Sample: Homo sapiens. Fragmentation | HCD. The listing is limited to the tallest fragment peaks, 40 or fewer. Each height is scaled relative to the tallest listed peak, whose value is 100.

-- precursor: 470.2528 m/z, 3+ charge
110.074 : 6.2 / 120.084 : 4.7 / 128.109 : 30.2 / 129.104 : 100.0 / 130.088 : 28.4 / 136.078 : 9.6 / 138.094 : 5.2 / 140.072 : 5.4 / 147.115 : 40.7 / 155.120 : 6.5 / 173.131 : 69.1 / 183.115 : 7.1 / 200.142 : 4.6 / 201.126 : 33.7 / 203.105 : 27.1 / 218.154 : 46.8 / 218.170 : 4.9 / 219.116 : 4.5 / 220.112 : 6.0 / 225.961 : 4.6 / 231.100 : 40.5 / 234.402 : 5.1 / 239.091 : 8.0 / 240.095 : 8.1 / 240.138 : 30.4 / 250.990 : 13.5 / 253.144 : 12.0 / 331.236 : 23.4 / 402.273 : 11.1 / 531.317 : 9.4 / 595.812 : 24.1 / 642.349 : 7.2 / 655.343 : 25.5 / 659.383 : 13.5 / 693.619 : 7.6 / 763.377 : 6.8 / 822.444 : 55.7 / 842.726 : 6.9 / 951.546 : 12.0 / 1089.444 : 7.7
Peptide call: VTEEKYQEALAK (confidence 0.99)
Molecular formula: C62H101N15O22
Calculated monoisotopic mass: 1407.7246 Da
Matched intensity: 75%
Source protein: Superoxide dismutase [Mn], mitochondrial (SOD2, P04179)
Position in protein: 64-75
Protein's organism: Homo sapiens
Observed mass: 1407.737 Da
Annotation:
110.074 : 6.2 (unassigned) / 120.084 : 4.7 (unassigned) / 128.109 : 30.2 (unassigned) / 129.104 : 100.0 (y1-H2O) / 130.088 : 28.4 (y1-NH3) / 136.078 : 9.6 (immonium Y) / 138.094 : 5.2 (unassigned) / 140.072 : 5.4 (unassigned) / 147.115 : 40.7 (y1) / 155.120 : 6.5 (unassigned) / 173.131 : 69.1 (a2) / 183.115 : 7.1 (b2-H2O) / 200.142 : 4.6 (y2-H2O) / 201.126 : 33.7 (b2) / 203.105 : 27.1 (internal TE-CO) / 218.154 : 46.8 (y2) / 218.170 : 4.9 (unassigned) / 219.116 : 4.5 (unassigned) / 220.112 : 6.0 (unassigned) / 225.961 : 4.6 (unassigned) / 231.100 : 40.5 (internal TE) / 234.402 : 5.1 (unassigned) / 239.091 : 8.0 (unassigned) / 240.095 : 8.1 (unassigned) / 240.138 : 30.4 (unassigned) / 250.990 : 13.5 (unassigned) / 253.144 : 12.0 (unassigned) / 331.236 : 23.4 (y3) / 402.273 : 11.1 (y4) / 531.317 : 9.4 (y5) / 595.812 : 24.1 (y10-H2O^2) / 642.349 : 7.2 (y6-NH3) / 655.343 : 25.5 (y11^2) / 659.383 : 13.5 (y6) / 693.619 : 7.6 (unassigned) / 763.377 : 6.8 (unassigned) / 822.444 : 55.7 (y7) / 842.726 : 6.9 (unassigned) / 951.546 : 12.0 (unassigned) / 1089.444 : 7.7 (unassigned)